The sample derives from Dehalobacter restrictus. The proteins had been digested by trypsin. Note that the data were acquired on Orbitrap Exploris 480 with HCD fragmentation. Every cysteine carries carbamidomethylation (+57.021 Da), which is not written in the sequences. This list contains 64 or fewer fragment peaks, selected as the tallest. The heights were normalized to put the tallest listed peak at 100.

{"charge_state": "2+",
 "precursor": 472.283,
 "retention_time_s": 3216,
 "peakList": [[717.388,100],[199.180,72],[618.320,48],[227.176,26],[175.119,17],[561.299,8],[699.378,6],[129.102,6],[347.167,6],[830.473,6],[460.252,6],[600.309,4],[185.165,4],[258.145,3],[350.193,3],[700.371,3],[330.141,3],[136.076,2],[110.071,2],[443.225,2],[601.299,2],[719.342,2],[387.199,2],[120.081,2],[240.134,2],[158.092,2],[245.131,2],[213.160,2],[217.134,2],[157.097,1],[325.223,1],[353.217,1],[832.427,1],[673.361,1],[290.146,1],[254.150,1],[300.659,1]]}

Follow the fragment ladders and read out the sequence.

Charge 2+ and m/z 472.283 put the neutral mass of the precursor at 942.551 Da.

Starting from water plus a proton (19.018), the y series reads from the C-terminus:
y1 175.119: +156.101 = R
y2 290.146: +115.027 = D
y3 347.167: +57.021 = G
y4 460.252: +113.085 = L/I
y5 561.299: +101.047 = T
y6 618.320: +57.021 = G
y7 717.388: +99.068 = V
y8 830.473: +113.085 = L/I
Last y ion to whole peptide (MH+): 113.09 = L/I

Peptide match LIVGTLGDR; calc. mass 942.550 Da. The masses do not tell L from I, so that choice is not read from the ladders.

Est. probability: 99%
Assigned peaks: internal-VG-CO (129.10); internal-VG (157.10); y1-NH3 (158.09); y1 (175.12); internal-IV-CO (185.17); a2 (199.18); internal-IV (213.16); b2 (227.18); internal-VGT-H2O (240.13); internal-VGT (258.15); y2 (290.15); y6-H2O 2+ (300.66); y3-NH3 (330.14); y3 (347.17); y7-H2O 2+ (350.19); y4-NH3 (443.23); y4 (460.25); y5 (561.30); y6-H2O (600.31); y6-NH3 (601.30); y6 (618.32); y7-H2O (699.38); y7 (717.39); y8 (830.47)